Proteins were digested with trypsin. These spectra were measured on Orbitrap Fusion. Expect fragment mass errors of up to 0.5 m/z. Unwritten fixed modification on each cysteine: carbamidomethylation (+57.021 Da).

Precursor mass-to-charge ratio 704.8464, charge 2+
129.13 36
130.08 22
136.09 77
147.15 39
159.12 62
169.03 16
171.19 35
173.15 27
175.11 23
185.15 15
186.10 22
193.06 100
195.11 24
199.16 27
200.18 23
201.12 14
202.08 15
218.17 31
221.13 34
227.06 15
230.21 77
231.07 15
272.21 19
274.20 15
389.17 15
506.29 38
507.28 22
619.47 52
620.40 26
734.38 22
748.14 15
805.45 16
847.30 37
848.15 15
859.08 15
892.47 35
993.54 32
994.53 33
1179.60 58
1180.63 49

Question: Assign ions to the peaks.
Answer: 175.11: y1 +R | 506.29: y4 +PSF | 619.47: y5 +L | 734.38: y6 +D | 805.45: y7 +A | 892.47: y8 +S | 993.54: y9 +T | 1179.60: y10 +W | 230.21: b2 +TQ | 202.08: a2 | 159.12: immonium W | 620.40: y5 13C | 1180.63: y10 13C

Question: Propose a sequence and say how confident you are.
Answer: TQWTSADLPSFR
Conf.: 99%

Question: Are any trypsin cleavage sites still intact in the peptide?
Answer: No, none.

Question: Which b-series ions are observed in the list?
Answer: b2.

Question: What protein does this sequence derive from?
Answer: Retinol dehydrogenase 13 (MSMEG_5430, A0R3D1), residues 2 to 13.

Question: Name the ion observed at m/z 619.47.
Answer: For m/z 619.47, the assignment is y5: the last 5 residues (LPSFR), charge 1+.